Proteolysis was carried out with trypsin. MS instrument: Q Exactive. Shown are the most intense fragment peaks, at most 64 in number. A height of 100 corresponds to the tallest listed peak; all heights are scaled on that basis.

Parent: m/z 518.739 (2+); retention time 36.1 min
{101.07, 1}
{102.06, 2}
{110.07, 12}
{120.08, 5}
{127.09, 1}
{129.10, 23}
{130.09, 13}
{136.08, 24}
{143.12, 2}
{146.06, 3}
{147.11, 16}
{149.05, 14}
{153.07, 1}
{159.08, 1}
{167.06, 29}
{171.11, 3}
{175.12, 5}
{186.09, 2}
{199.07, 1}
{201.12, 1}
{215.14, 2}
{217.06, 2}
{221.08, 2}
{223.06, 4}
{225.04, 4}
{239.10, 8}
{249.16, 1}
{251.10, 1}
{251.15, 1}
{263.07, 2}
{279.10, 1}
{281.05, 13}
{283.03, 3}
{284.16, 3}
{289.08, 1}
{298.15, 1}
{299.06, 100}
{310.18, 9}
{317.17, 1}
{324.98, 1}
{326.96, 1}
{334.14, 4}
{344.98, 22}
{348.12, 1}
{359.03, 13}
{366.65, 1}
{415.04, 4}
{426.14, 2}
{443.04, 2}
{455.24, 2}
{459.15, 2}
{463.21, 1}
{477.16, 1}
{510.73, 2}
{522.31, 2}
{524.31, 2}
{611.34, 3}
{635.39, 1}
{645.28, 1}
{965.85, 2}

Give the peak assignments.
* 147.11 = y1
* 310.18 = y2
* 524.31 = y4
* 611.34 = y5
* 263.07 = b2
* 426.14 = b3
* 129.10 = y1-H2O
* 130.09 = y1-NH3
* 199.07 = b2-CH4SO
* 136.08 = Y immonium

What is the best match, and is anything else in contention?
M[+15.9949]DYSTLYK
Assignment confidence: almost certain

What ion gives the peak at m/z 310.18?
The ion observed at m/z 310.18 is y2. It represents the last 2 residues (YK), charge 1+.